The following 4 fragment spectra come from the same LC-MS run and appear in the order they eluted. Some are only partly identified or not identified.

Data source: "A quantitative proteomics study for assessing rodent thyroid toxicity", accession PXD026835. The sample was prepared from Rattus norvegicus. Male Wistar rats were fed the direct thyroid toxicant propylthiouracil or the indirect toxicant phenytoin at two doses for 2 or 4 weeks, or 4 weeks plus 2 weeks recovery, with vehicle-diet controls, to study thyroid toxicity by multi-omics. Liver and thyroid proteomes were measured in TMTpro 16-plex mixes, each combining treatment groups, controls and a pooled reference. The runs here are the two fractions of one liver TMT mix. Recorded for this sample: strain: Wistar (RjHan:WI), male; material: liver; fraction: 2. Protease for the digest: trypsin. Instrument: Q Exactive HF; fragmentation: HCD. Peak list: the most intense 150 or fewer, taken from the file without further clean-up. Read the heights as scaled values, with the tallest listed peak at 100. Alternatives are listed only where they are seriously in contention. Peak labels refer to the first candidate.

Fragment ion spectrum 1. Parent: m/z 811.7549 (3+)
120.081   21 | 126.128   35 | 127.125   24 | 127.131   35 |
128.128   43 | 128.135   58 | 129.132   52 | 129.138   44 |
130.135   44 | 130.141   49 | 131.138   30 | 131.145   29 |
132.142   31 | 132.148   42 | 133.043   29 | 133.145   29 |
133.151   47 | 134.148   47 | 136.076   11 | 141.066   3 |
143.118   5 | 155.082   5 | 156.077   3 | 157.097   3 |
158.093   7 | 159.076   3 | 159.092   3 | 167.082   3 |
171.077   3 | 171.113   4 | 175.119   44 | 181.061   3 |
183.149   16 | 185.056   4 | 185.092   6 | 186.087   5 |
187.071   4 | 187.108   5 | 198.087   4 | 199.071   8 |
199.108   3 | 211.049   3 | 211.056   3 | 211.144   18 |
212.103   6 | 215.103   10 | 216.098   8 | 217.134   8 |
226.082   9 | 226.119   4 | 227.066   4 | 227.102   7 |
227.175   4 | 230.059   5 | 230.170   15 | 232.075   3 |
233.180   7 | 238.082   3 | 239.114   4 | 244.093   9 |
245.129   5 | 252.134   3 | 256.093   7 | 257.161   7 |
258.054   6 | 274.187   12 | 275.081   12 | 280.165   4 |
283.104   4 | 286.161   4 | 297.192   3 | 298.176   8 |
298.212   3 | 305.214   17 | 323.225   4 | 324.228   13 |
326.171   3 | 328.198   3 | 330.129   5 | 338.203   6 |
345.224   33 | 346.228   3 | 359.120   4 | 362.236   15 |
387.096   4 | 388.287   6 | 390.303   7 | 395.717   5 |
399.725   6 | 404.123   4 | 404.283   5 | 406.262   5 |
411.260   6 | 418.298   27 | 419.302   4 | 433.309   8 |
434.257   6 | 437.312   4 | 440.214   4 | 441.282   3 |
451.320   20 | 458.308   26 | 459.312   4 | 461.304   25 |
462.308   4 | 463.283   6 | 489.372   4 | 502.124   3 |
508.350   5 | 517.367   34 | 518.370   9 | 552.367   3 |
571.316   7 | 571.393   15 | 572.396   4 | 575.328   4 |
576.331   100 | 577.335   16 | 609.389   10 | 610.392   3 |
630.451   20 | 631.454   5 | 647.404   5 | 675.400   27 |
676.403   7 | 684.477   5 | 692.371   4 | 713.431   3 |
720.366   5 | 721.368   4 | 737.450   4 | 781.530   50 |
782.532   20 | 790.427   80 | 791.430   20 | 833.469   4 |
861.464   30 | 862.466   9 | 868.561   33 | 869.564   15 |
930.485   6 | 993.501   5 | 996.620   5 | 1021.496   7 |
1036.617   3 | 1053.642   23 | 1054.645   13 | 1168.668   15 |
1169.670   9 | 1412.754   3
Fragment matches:
- y1 +R, 175.119
- y2 +V, 274.187
- y3 +A, 345.224
- y4 +L, 458.308
- y5 +L, 571.393
- y6 +L, 684.477
- y7 +P, 781.530
- y8 +S, 868.561
- y9 +Q, 996.620
- y10 +G, 1053.642
- y11 +D, 1168.668
- b1 +(tmtpro)-G, 362.236
- b2 +V, 461.304
- b3 +D, 576.331
- b4 +V, 675.400
- b5 +D, 790.427
- b6 +A, 861.464
- b7 +C(cam), 1021.496
- y1-NH3, 158.093
- y2-NH3, 257.161
- y3-NH3, 328.198
- y4-NH3, 441.282
- y10-NH3, 1036.617
- a2, 433.309
- a4, 647.404
- a6, 833.469
- a7, 993.501
- int(AV-CO), 143.118
- int(SP-CO), 157.097
- int(DA-CO), 159.076
- int(SP-H2O), 167.082
- int(AV), 171.113
- int(PL-CO), 183.149
- int(SP), 185.092
- int(GQ), 186.087
- int(DA), 187.071
- int(VD-CO), 187.108
- int(QS-H2O), 198.087
- int(PL), 211.144
- int(VD), 215.103
- int(QS), 216.098
- int(NE-H2O), 226.082
- int(LL), 227.175
- int(AC(cam)), 232.075
- int(NE), 244.093
- int(C(cam)N), 275.081
- int(SPL-H2O), 280.165
- int(SPL), 298.176
- int(LLA), 298.212
- int(PLL), 324.228
- int(DVD), 330.129
- int(NED), 359.120
- int(C(cam)NE), 404.123
- int(SPLL), 411.260
- int(PLLL), 437.312
- int(PLLLA), 508.350
- immonium C(cam), 133.043
- intact tag, 305.214
- reporter, 126.128
- reporter, 127.125
- reporter, 127.131
- reporter, 128.128
- reporter, 128.135
- reporter, 129.132
- reporter, 129.138
- reporter, 130.135
- reporter, 130.141
- reporter, 131.138
- reporter, 131.145
- reporter, 132.142
- reporter, 132.148
- reporter, 133.145
- reporter, 133.151
- reporter, 134.148
- y3 isotope, 346.228
- y4 isotope, 459.312
- b2 isotope, 462.308
- y5 isotope, 572.396
- b3 isotope, 577.335
- b4 isotope, 676.403
- y7 isotope, 782.532
- b5 isotope, 791.430
- b6 isotope, 862.466
- y8 isotope, 869.564
- y10 isotope, 1054.645
- y11 isotope, 1169.670
Candidate sequences:
1. (tmtpro)-GVDVDAC(cam)NEDGQSPLLLAVR isolated at M+1 [near certain, 99%]
Protein: 60 kDa lysophospholipase (Aspg, O88202)

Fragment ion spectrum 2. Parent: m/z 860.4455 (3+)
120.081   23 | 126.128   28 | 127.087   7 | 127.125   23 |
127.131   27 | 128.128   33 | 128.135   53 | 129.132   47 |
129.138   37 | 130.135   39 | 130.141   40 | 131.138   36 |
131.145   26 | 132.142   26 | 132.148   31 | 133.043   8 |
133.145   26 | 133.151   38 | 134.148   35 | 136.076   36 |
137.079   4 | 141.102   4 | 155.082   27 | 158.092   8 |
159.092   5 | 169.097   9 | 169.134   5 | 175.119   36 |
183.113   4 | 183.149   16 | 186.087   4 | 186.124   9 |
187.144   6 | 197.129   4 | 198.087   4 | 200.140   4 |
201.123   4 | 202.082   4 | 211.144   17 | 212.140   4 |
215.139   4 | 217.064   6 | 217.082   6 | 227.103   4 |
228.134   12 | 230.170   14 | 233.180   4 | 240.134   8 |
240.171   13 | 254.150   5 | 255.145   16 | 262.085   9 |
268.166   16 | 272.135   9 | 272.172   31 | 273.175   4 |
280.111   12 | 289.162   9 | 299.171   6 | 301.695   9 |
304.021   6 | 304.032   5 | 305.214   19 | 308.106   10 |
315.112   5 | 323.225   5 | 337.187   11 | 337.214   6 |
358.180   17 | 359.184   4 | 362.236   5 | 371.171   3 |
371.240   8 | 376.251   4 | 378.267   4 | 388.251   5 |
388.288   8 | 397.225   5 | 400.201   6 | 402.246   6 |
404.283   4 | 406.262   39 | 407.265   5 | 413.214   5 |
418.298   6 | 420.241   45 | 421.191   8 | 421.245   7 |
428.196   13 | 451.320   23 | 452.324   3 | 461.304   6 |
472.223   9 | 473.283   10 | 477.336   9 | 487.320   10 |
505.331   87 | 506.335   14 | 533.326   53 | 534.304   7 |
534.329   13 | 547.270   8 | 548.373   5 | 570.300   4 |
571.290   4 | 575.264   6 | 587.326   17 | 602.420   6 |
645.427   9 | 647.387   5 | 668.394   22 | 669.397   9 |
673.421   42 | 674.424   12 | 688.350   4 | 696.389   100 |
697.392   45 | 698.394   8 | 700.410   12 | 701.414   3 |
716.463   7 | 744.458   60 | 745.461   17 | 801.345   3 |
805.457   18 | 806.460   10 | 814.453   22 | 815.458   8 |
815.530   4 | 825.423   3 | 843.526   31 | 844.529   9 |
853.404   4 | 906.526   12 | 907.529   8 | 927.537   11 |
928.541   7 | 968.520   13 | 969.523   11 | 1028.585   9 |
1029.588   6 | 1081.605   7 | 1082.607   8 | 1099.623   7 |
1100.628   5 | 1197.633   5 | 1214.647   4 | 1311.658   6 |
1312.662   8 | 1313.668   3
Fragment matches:
- y1 +R, 175.119
- y2 +P, 272.172
- y3 +V, 371.240
- y3++, 186.124
- y4 +Y, 534.304
- y5 +L, 647.387
- y7 +GT, 805.457
- y8 +Y, 968.520
- y9 +L, 1081.605
- y11 +DD, 1311.658
- b1 +(tmtpro)-D, 420.241
- b2 +L, 533.326
- b3 +Y, 696.389
- b5 +PL, 906.526
- y1-NH3, 158.092
- y2-NH3, 255.145
- a2, 505.331
- a3, 668.394
- int(PLM(ox)), 358.180
- int(PLM(ox)N), 472.223
- int(PLM(ox)NV), 571.290
- immonium Y, 136.076
- intact tag, 305.214
- reporter, 126.128
- reporter, 127.125
- reporter, 127.131
- reporter, 128.128
- reporter, 128.135
- reporter, 129.132
- reporter, 129.138
- reporter, 130.135
- reporter, 130.141
- reporter, 131.138
- reporter, 131.145
- reporter, 132.142
- reporter, 132.148
- reporter, 133.145
- reporter, 133.151
- reporter, 134.148
- immonium Y isotope, 137.079
- y2 isotope, 273.175
- int(PLM(ox)) isotope, 359.184
- b1 isotope, 421.245
- a2 isotope, 506.335
- b2 isotope, 534.329
- a3 isotope, 669.397
- b3 isotope, 697.392
- b3 2nd isotope, 698.394
- y7 isotope, 806.460
- b5 isotope, 907.529
- y8 isotope, 969.523
- y9 isotope, 1082.607
- y11 isotope, 1312.662
- y11 2nd isotope, 1313.668
Candidate sequences:
1. (tmtpro)-DLYPLM(ox)NVDDLYGTLYVPR isolated at M+2 [likely, 80%]
2. (tmtpro)-DLYPLM(ox)N(deam)VDDLYGTLYVPR isolated at M+1 [long shot, 20%]
Either deamidation, or the instrument picked a heavier isotope.
Protein: Sarcosine dehydrogenase, mitochondrial (Sardh, Q64380)

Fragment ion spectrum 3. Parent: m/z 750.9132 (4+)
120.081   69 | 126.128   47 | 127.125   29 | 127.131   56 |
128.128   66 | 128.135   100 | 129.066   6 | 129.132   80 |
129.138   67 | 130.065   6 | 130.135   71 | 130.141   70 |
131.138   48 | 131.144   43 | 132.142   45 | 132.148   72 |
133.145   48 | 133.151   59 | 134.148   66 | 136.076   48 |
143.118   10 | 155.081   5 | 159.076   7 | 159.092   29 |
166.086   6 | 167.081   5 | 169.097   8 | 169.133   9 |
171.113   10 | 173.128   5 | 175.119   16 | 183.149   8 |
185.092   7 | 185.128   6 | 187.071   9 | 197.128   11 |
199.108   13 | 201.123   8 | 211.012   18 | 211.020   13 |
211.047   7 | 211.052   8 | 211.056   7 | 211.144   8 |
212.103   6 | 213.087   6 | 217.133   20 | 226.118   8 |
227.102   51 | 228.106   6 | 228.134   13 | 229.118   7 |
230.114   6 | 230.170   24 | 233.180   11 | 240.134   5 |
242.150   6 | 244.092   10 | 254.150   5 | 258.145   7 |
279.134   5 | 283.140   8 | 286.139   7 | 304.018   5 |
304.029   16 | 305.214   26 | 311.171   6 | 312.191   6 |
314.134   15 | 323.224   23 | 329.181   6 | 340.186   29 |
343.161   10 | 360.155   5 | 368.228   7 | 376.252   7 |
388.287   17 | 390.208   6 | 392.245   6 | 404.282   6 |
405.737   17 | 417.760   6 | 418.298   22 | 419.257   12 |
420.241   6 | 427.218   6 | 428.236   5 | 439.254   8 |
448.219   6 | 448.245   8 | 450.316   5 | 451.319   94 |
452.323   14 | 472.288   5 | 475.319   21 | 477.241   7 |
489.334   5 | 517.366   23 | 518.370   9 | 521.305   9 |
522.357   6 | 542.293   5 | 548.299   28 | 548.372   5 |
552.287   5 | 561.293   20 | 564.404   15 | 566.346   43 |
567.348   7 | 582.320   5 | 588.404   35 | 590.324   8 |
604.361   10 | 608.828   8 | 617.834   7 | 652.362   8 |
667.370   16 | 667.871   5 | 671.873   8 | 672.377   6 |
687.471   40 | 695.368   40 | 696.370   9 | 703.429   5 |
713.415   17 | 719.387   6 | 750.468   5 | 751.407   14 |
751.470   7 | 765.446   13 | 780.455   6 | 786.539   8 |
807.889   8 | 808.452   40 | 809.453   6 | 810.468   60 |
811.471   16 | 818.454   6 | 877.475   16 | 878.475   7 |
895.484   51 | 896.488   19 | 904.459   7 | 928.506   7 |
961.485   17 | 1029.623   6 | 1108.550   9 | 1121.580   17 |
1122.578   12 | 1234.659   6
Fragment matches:
- y1 +K(tmtpro), 451.319
- y2 +D, 566.346
- y3 +F, 713.415
- y4 +P, 810.468
- y4++, 405.737
- b1 +(tmtpro)-N, 419.257
- b2 +E, 548.299
- b3 +F, 695.368
- b4 +L, 808.452
- b5 +S, 895.484
- b7 +PE, 1121.580
- b8 +L, 1234.659
- b5-H2O, 877.475
- a3, 667.370
- a4, 780.455
- int(AAS-H2O), 212.103
- int(AAS), 230.114
- int(SAV-H2O), 240.134
- int(VAA), 242.150
- int(SAV), 258.145
- int(VAD), 286.139
- int(SPE), 314.134
- int(ASAV), 329.181
- int(PEL), 340.186
- int(PFD), 360.155
- int(LSPE), 427.218
- int(PELV), 439.254
- immonium F, 120.081
- intact tag, 305.214
- reporter, 126.128
- reporter, 127.125
- reporter, 127.131
- reporter, 128.128
- reporter, 128.135
- reporter, 129.132
- reporter, 129.138
- reporter, 130.135
- reporter, 130.141
- reporter, 131.138
- reporter, 131.144
- reporter, 132.142
- reporter, 132.148
- reporter, 133.145
- reporter, 133.151
- reporter, 134.148
- y1 isotope, 452.323
- y2 isotope, 567.348
- b3 isotope, 696.370
- b4 isotope, 809.453
- y4 isotope, 811.471
- b5-H2O isotope, 878.475
- b5 isotope, 896.488
- b7 isotope, 1122.578
Candidate sequences:
1. (tmtpro)-NEFLSPELVAAASAVADSLPFDK(tmtpro) isolated at M+1 [near certain, 99%]
Protein: Small ribosomal subunit protein mS31 (Mrps31, B0BN56)

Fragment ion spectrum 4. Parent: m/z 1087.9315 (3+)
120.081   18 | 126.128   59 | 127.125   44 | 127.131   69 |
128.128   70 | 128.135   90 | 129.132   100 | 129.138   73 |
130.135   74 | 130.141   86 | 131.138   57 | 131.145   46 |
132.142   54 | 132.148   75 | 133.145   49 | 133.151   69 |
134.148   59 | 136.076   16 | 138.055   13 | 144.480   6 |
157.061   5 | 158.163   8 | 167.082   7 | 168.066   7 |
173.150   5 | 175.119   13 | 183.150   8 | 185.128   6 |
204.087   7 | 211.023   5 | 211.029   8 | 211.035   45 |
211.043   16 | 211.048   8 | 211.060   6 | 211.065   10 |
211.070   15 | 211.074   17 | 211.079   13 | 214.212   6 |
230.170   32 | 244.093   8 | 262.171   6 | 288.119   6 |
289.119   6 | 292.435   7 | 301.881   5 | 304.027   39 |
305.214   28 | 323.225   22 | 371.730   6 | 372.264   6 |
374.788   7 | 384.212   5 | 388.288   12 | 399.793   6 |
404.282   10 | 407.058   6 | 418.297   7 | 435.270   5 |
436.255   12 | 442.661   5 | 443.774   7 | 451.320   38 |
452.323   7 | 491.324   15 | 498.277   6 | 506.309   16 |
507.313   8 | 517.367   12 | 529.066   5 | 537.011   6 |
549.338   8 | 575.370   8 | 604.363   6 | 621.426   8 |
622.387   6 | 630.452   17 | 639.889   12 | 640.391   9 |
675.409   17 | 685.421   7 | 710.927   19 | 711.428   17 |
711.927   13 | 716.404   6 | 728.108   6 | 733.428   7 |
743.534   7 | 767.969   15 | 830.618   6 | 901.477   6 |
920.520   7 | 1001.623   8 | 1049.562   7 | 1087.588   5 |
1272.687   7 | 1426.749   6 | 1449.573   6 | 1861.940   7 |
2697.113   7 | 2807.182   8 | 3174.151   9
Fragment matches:
- y1 +R, 175.119
- y4 +FIA, 506.309
- y8, 920.520
- y9 +E, 1049.562
- b1 +(tmtpro)-M, 436.255
- b2 +L, 549.338
- b3++ +K(tmtpro), 491.324
- b5++ +PA, 575.370
- b6++ +E, 639.889
- b7++ +A, 675.409
- b8++ +A, 710.927
- immonium F, 120.081
- immonium Y, 136.076
- intact tag, 305.214
- reporter, 126.128
- reporter, 127.125
- reporter, 127.131
- reporter, 128.128
- reporter, 128.135
- reporter, 129.132
- reporter, 129.138
- reporter, 130.135
- reporter, 130.141
- reporter, 131.138
- reporter, 131.145
- reporter, 132.142
- reporter, 132.148
- reporter, 133.145
- reporter, 133.151
- reporter, 134.148
- y4 isotope, 507.313
- b6++ isotope, 640.391
- b8++ isotope, 711.428
- b8++ 2nd isotope, 711.927
Candidate sequences:
1. (tmtpro)-MLK(tmtpro)PAEAALYTDALN(deam)EVISDFIAR isolated at M+1 [very likely, 85%]
Protein: Sterol 26-hydroxylase, mitochondrial (Cyp27a1, P17178)